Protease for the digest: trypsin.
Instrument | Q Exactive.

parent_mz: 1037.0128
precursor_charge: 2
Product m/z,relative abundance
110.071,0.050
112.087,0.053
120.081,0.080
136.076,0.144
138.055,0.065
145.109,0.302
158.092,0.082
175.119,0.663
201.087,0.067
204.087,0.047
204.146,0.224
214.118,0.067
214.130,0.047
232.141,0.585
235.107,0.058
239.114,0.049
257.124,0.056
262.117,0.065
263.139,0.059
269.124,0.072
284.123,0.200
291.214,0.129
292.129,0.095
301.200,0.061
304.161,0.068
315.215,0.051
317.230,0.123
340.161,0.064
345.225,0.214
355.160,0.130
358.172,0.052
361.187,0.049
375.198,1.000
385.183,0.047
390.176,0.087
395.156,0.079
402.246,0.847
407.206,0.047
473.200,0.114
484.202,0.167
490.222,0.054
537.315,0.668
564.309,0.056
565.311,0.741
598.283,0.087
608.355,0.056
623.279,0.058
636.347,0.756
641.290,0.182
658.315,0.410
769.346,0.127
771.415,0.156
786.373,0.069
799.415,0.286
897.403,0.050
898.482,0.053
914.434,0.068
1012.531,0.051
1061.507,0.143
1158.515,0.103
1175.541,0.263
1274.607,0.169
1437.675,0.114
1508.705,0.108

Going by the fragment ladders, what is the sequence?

Precursor: m/z 1037.0128; charge: 2+; neutral mass: 2072.011 Da.

y ladder from the C-terminus, baseline water + proton = 19.018:
y1 175.119: +156.101 = R
y2 304.161: +129.042 = E
y3 375.198: +71.037 = A
y4 490.222: +115.024 = D
y6 658.315: +168.093 = a gap that could be A + P
y7 786.373: +128.058 = Q
y8 914.434: +128.061 = Q
y9 1061.507: +147.073 = F
y10 1175.541: +114.034 = N
y11 1274.607: +99.066 = V
y12 1437.675: +163.068 = Y
y13 1508.705: +71.030 = A
Going from the last y ion to the whole peptide (MH+): 564.31 = a gap (residues unknown)

The b ladder begins at 1.007 (a proton) and is read from the N-terminus:
b1 232.141: +231.134 = S with the terminal +144.10
b2 345.225: +113.084 = L/I
b3 402.246: +57.021 = G
b4 565.311: +163.065 = Y
b5 636.347: +71.036 = A
b6 799.415: +163.068 = Y
b7 898.482: +99.067 = V
b8 1012.531: +114.049 = N

So far the sequence reads [+144.1021]-SLGYAYVNFQQ<gap 168.093>DAER, with masses in place of the unread parts. Each L may be isoleucine.

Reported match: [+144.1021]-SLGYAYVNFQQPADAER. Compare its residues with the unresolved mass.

PA accounts for the 168.093 gap (calc. 168.090).
The peptide's calculated mass is 2072.009 Da.

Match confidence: almost certain, 99%
Explained peaks:
y1 175.119
y2 304.161
y3 375.198
y4 490.222
y6 658.315
y7 786.373
y8 914.434
y9 1061.507
y10 1175.541
y11 1274.607
y12 1437.675
y13 1508.705
b1 232.141
b2 345.225
b3 402.246
b4 565.311
b5 636.347
b6 799.415
b7 898.482
b8 1012.531
y1-NH3 158.092
y3-NH3 358.172
y4-NH3 473.200
y6-NH3 641.290
y7-NH3 769.346
y8-NH3 897.403
y10-NH3 1158.515
a1 204.146
a2 317.230
a4 537.315
a5 608.355
a6 771.415
int(AE) 201.087
int(VN) 214.118
int(YA) 235.107
int(QQ) 257.124
int(NF) 262.117
int(YV) 263.139
int(PAD) 284.123
int(GYA) 292.129
int(PADA) 355.160
int(VNF) 361.187
int(NFQ) 390.176
int(PADAE) 484.202
imm R-NH3 112.087
imm F 120.081
imm Y 136.076
intact tag 145.109